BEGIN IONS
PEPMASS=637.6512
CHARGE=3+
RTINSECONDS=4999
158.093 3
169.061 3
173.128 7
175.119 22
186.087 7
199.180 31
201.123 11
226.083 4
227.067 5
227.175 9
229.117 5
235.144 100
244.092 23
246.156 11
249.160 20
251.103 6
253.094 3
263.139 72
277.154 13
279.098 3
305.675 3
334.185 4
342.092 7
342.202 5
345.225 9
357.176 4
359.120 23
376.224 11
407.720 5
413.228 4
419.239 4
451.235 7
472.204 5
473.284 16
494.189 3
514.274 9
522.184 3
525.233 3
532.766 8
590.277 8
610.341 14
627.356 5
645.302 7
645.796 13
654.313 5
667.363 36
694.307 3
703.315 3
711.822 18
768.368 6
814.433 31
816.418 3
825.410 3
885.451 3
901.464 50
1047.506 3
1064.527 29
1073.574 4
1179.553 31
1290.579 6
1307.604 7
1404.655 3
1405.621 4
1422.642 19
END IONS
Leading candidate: VYLIDQDYSFGHQVAR, very high
Modifications: none
Molecular formula: C87H127N23O26
Precursor mass error: -0.3 ppm
Bonds covered: 14 of 15
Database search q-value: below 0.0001
Protein's organism: Cupriavidus metallidurans
Measured neutral mass: 1909.932 Da
Ion assignments: 158.09 [y1-NH3]; 175.12 [y1]; 199.18 [int(LI-CO)]; 201.12 [int(ID-CO)]; 227.18 [int(LI)]; 229.12 [int(ID)]; 235.14 [a2]; 244.09 [int(DQ)]; 246.16 [y2]; 249.16 [int(YL-CO)]; 251.10 [int(YS)]; 263.14 [b2]; 277.15 [int(YL)]; 279.10 [int(DY)]; 305.68 [y5(2+)]; 334.19 [y6(2+)]; 342.20 [int(LID)]; 345.23 [y3]; 357.18 [int(IDQ)]; 359.12 [int(DQD)]; 376.22 [b3]; 407.72 [y7(2+)]; 451.24 [y8(2+)]; 472.20 [int(IDQD)]; 473.28 [y4]; 494.19 [int(QDYS)]; 522.18 [int(DQDY)]; 532.77 [y9(2+)]; 590.28 [y10(2+)]; 610.34 [y5]; 645.30 [y11-H2O(2+)]; 645.80 [y11-NH3(2+)]; 654.31 [y11(2+)]; 667.36 [y6]; 703.32 [y12-NH3(2+)]; 711.82 [y12(2+)]; 768.37 [y13(2+)]; 814.43 [y7]; 901.46 [y8]; 1047.51 [y9-NH3]; 1064.53 [y9]; 1179.55 [y10]; 1290.58 [y11-NH3]; 1307.60 [y11]; 1405.62 [y12-NH3]; 1422.64 [y12]

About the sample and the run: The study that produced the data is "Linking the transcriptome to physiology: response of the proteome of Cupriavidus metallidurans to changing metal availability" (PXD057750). The sample was taken from Cupriavidus metallidurans CH34. Sample conditions: medium: Tris-buffered mineral salt medium with sodium gluconate. Cleavage enzyme: trypsin. For these measurements the instrument was Orbitrap Exploris 480 and fragmentation was done by HCD.